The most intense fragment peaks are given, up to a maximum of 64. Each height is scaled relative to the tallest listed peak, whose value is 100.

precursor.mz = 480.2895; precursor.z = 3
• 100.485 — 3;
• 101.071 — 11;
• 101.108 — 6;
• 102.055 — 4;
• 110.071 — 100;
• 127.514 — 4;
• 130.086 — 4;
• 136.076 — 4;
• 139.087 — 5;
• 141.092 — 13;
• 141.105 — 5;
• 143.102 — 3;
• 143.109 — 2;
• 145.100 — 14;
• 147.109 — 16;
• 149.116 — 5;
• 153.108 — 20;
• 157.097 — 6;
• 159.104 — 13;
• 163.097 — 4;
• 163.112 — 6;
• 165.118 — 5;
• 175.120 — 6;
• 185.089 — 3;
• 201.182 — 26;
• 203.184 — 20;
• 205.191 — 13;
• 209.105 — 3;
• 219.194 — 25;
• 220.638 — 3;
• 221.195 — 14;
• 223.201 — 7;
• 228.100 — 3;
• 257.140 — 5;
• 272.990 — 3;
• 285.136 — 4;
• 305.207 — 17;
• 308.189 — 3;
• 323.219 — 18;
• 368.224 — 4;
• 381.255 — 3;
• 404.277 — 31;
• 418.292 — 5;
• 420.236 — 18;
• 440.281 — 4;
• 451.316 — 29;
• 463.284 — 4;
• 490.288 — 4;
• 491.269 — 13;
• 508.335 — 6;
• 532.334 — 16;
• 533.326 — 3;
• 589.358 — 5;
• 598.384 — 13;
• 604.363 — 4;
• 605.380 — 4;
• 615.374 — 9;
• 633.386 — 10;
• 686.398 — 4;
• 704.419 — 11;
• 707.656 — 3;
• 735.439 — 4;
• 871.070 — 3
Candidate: [iTRAQ8plex]-VQTAHFK[iTRAQ8plex] - high
Chemical formula: C52[13C]14H107N17[15N]2O16; Precursor mass error: -6.0 ppm; Intensity explained: 38%; Backbone bonds with an ion: 6 of 6; Neutral mass: 1437.847 Da
Ions assigned:
m/z 101.071: Imm-Q
m/z 110.071: Imm-H
m/z 368.224: y3++
m/z 404.277: b1
m/z 451.316: y1
m/z 532.334: b2
m/z 598.384: y2
m/z 605.380: a3
m/z 615.374: b3-H2O
m/z 633.386: b3
m/z 704.419: b4
m/z 735.439: y3

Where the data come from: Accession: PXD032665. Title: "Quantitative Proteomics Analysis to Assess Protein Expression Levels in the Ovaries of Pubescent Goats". The analysed material came from Capra hircus. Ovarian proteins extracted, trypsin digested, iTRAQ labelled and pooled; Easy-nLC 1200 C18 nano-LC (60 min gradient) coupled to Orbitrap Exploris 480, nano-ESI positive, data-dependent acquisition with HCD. Sample details: strain: Anhui white goat; material: ovary; itraq mix: prepubertal and pubertal ovaries. Proteins were cut into peptides with trypsin.